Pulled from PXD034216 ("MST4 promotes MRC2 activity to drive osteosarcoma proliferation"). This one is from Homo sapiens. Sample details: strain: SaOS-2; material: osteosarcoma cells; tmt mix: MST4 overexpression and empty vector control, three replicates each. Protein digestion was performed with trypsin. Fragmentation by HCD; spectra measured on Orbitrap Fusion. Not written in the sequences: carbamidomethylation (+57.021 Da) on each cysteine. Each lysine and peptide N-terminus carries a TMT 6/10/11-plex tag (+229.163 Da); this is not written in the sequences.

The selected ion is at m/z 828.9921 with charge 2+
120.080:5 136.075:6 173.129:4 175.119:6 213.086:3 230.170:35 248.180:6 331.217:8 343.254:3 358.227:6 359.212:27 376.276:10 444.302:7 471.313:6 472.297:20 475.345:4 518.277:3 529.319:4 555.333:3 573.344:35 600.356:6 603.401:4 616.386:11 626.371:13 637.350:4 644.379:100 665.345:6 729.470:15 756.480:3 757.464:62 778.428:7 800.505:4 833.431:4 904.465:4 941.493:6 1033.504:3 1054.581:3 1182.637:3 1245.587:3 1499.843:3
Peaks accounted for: 376.276 [y1 +K] | 475.345 [y2 +V] | 603.401 [y3 +Q] | 518.277 [b3 +SSN] | 665.345 [b4 +F] | 778.428 [b5 +L] | 941.493 [b6 +Y] | 1054.581 [b7 +L] | 1182.637 [b8 +Q] | 637.350 [a4] | 120.080 [immonium F] | 136.075 [immonium Y] | 230.170 [tag ion]
Likeliest peptide: SSNFLYLQVK
Match probability: 90%
PTMs: only the fixed ones; Formula: C72[13C]8H127N15[15N]2O20; Theoretical neutral mass: 1655.9652 Da; Taxon: Homo sapiens; Order not shown by the fragments: S1-N3